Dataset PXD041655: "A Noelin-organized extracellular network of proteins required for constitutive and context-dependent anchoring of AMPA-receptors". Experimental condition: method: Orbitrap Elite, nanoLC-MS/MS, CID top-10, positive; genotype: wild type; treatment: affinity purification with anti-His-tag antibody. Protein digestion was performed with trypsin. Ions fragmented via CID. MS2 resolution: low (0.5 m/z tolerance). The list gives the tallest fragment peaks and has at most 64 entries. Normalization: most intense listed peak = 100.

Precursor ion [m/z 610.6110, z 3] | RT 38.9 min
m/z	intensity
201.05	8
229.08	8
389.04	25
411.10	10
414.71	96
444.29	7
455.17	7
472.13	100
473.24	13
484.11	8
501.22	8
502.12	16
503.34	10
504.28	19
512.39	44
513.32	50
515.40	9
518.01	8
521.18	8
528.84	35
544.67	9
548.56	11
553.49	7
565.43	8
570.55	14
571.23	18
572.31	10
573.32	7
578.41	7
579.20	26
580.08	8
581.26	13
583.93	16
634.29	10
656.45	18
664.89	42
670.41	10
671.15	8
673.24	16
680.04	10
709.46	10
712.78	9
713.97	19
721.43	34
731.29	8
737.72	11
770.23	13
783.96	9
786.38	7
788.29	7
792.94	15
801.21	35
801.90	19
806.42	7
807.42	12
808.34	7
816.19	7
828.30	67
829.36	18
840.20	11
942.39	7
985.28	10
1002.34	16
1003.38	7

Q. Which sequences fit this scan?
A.
  DIC(cam)IGNQSNPC(cam)VPNNK (99%)

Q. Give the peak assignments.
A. a2 201.05, b2 229.08, b3 389.04, y7++ 414.71, y4-NH3 455.17, y4 472.13, y4 13C 473.24, b4-H2O 484.11, b4 502.12, y9++ 515.40, y5 571.23, y10++ 579.20, y12++ 664.89, b6 673.24, b12++ 680.04, y13++ 721.43, y6 731.29, b7 or y14++ 801.21, y7 828.30, y7 13C 829.36, y8 942.39, b9 1002.34, b9 13C 1003.38

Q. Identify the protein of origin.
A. Glutamate receptor ionotropic, NMDA 2B (Grin2b, Q01097, Mus musculus), residues 1443 to 1458 (shared; other genes: 1).

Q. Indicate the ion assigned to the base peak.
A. mz=472.13; ion=y4; description=the last 4 residues (PNNK), charge 1+